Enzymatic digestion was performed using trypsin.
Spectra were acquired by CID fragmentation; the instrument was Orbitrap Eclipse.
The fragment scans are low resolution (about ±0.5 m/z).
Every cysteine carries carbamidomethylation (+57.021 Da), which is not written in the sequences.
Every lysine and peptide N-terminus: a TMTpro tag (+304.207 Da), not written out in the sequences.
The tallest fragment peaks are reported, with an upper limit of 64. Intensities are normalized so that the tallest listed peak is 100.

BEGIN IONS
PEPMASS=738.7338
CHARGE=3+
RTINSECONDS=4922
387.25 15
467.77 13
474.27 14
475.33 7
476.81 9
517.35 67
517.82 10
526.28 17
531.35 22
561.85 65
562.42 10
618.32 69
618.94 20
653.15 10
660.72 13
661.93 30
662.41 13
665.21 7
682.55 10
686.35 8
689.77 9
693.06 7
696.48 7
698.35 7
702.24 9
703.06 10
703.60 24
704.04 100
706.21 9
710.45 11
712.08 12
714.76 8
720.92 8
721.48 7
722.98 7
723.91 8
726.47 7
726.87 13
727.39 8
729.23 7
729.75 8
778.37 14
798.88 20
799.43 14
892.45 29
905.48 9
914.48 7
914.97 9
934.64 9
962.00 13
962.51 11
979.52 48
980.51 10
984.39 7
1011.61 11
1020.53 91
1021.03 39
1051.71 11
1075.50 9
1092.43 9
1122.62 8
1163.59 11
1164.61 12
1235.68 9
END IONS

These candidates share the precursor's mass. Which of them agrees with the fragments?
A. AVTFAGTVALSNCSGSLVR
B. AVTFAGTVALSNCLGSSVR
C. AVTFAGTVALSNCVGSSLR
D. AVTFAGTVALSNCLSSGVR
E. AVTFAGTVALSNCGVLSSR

A
Matched fragment ions of the b and y series: 16 for A, 13 for B, 13 for C, 13 for D and 13 for E.

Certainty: near certain
Fragment ions:
387.25  y3 +LVR
474.27  y4 +S
531.35  y5 +G
618.32  y6 +S
778.37  y7 +C
892.45  y8 +N
979.52  y9 +S
1092.43  y10 +L
1163.59  y11 +A
682.55  y13²⁺ +TV
475.33  b2 +AV
1051.71  b8
1122.62  b9 +A
561.85  b9²⁺
1235.68  b10 +L
661.93  b11²⁺ +S
798.88  b13²⁺ +NC
914.48  b16²⁺ +SGS
1020.53  b18²⁺ +LV
1075.50  y10-NH3
905.48  b16-H2O²⁺
962.00  b17-H2O²⁺
1011.61  b18-H2O²⁺
980.51  y9 iso1